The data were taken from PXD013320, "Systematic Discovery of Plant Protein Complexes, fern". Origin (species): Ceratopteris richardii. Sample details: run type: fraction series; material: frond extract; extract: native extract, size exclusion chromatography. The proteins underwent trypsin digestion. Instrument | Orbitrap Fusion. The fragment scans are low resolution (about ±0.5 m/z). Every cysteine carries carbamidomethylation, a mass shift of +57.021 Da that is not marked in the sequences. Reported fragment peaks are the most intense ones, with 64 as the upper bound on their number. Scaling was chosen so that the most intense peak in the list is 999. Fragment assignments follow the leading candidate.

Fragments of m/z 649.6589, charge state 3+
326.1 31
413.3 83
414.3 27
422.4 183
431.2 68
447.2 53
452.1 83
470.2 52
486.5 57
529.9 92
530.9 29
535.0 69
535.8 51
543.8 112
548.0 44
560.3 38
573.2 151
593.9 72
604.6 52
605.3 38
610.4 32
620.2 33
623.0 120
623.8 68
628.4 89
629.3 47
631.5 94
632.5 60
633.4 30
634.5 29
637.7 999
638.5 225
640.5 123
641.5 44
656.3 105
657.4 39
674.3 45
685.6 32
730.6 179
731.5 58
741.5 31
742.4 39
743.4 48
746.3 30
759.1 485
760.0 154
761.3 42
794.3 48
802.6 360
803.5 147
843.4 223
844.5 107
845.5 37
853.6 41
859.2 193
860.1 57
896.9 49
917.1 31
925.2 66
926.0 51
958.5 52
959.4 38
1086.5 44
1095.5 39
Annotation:
| m/z | ion |
|---|---|
| 447.2 | y4 |
| 560.3 | y5 |
| 746.3 | y6 |
| 843.4 | y7 |
| 422.4 | y7++ |
| 486.5 | y8++ |
| 529.9 | y9++ |
| 593.9 | y10++ |
| 637.7 | y11++ |
| 730.6 | y12++ |
| 759.1 | y13++ |
| 802.6 | y14++ |
| 859.2 | y15++ |
| 573.2 | y15+++ |
| 431.2 | b4 |
| 674.3 | b6 |
| 761.3 | b7 |
| 628.4 | y11-H2O++ |
| 656.3 | b6-H2O |
| 743.4 | b7-H2O |
| 543.8 | b10-H2O++ |
| 413.3 | b4-H2O or y7-H2O++ |
| 657.4 | b6-H2O isotope |
| 844.5 | y7 isotope |
Possible identities:
#1 ETLSGWSQSKPWIGENK - 0.99
Monoisotopic mass: 1945.9534 Da; Error: +0.8 ppm; Share of listed intensity explained: 62%; Cleavages seen: 12 of 16; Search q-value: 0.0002; Organism: Ceratopteris richardii; Precursor neutral mass: 1945.955 Da